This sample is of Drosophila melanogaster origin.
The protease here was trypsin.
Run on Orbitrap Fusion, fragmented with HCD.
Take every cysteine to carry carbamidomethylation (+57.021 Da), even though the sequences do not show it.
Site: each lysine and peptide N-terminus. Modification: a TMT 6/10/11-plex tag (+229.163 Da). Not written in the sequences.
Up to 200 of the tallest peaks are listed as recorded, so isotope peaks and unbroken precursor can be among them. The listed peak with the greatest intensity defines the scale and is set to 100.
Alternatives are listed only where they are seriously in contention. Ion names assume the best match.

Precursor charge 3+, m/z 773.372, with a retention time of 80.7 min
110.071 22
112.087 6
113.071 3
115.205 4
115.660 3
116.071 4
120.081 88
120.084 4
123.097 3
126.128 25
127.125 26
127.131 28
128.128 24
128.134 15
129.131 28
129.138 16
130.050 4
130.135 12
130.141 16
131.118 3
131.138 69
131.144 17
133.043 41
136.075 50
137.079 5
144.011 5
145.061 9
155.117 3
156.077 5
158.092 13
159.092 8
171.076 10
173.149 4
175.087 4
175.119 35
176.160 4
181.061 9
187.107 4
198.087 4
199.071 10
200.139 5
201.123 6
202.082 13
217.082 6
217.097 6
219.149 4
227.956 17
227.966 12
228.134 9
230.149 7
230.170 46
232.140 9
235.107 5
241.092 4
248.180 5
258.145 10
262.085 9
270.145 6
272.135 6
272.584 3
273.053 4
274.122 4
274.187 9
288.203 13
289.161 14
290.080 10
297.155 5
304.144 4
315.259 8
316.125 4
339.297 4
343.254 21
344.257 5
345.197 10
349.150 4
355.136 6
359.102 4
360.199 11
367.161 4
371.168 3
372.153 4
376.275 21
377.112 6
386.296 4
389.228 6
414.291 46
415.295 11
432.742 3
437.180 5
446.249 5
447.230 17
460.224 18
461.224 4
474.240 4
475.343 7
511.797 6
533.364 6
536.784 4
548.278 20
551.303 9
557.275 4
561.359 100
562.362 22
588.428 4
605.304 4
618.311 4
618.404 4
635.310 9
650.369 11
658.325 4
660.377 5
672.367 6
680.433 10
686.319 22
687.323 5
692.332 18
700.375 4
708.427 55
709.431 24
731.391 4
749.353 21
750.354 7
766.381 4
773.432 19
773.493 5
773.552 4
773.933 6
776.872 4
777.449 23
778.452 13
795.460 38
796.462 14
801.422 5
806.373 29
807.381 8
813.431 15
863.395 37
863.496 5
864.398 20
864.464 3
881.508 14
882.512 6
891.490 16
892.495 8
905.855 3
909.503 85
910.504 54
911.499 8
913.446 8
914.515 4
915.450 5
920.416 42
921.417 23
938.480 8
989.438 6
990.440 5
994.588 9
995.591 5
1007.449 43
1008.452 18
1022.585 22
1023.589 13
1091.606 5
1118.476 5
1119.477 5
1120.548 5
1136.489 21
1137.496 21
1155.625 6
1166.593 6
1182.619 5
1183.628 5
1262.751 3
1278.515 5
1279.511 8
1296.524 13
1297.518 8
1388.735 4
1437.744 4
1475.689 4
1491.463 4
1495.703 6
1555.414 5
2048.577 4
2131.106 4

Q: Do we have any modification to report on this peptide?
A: Negative.

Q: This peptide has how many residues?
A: 22 residues long.

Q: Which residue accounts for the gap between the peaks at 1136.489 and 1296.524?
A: A difference of 160.035 is observed; it matches cysteine (C) with carbamidomethylation, residue mass 160.031.

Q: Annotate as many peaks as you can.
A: 175.12 = y1 +R, 232.14 = y2 +G, 289.16 = y3 +G, 360.20 = y4 +A, 447.23 = y5 +S, 548.28 = y6 +T, 635.31 = y7 +S, 692.33 = y8 +G, 749.35 = y9 +G, 806.37 = y10 +G, 863.40 = y11 +G, 920.42 = y12 +G, 1007.45 = y13 +S, 1136.49 = y14 +E, 1296.52 = y15 +C, 343.25 = b1 +L, 414.29 = b2 +A, 561.36 = b3 +F, 708.43 = b4 +F, 795.46 = b5 +S, 909.50 = b6 +N, 1022.59 = b7 +L, 1182.62 = b8 +C, 158.09 = y1-NH3, 272.14 = y3-NH3, 989.44 = y13-H2O, 1118.48 = y14-H2O, 1278.52 = y15-H2O, 777.45 = b5-H2O, 891.49 = b6-H2O, 1495.70 = b12-NH3, 315.26 = a1, 386.30 = a2, 533.36 = a3, 680.43 = a4, 881.51 = a6, 994.59 = a7, 145.06 = int(SG), 199.07 = int(ES-H2O), 200.14 = int(NL-CO), 202.08 = int(SN), 217.08 = int(ES), 217.10 = int(FS-H2O), 228.13 = int(NL), 235.11 = int(FS), 262.09 = int(CE-CO), 274.12 = int(LC), 290.08 = int(CE), 349.15 = int(FSN), 359.10 = int(CES-H2O), 377.11 = int(CES), 112.09 = imm. R-NH3, 120.08 = imm. F, 133.04 = imm. C(cam), 230.17 = tag ion, 126.13 = tag reporter, 127.13 = tag reporter, 127.13 = tag reporter, 128.13 = tag reporter, 128.13 = tag reporter, 129.13 = tag reporter, 129.14 = tag reporter, 130.14 = tag reporter, 130.14 = tag reporter, 131.14 = tag reporter, 131.14 = tag reporter, 344.26 = b1 iso1, 415.30 = b2 iso1, 562.36 = b3 iso1, 709.43 = b4 iso1, 750.35 = y9 iso1, 778.45 = b5-H2O iso1, 796.46 = b5 iso1, 807.38 = y10 iso1, 864.40 = y11 iso1, 882.51 = a6 iso1, 892.50 = b6-H2O iso1, 910.50 = b6 iso1, 921.42 = y12 iso1, 990.44 = y13-H2O iso1, 995.59 = a7 iso1, 1008.45 = y13 iso1, 1023.59 = b7 iso1, 1119.48 = y14-H2O iso1, 1137.50 = y14 iso1, 1183.63 = b8 iso1, 1297.52 = y15 iso1

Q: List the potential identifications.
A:
  LAFFSNLCESGGGGGSTSAGGR	99%